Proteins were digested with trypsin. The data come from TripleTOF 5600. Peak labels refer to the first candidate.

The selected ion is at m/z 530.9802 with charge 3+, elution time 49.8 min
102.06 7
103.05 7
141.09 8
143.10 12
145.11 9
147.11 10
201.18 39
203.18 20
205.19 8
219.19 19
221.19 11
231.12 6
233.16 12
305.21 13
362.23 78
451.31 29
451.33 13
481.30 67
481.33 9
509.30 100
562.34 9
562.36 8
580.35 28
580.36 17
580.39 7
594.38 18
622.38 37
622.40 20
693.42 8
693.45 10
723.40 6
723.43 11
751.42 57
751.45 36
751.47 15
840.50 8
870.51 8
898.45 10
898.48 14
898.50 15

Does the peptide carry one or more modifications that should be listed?
Yes. Modification list: an iTRAQ 8-plex tag on the N-terminus and an iTRAQ 8-plex tag on K8.

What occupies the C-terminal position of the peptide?
K = lysine.

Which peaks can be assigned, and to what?
451.31: y1 +K(itraq8), 580.36: y2 +E, 693.45: y3 +L, 840.50: y4 +F, 362.23: b1 +(itraq8)-G, 509.30: b2 +F, 622.38: b3 +I, 751.42: b4 +E, 898.50: b5 +F, 562.34: y2-H2O, 481.30: a2, 594.38: a3, 723.43: a4, 102.06: imm E, 305.21: intact tag

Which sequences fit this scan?
- (itraq8)-GFIEFLEK(itraq8) (0.99)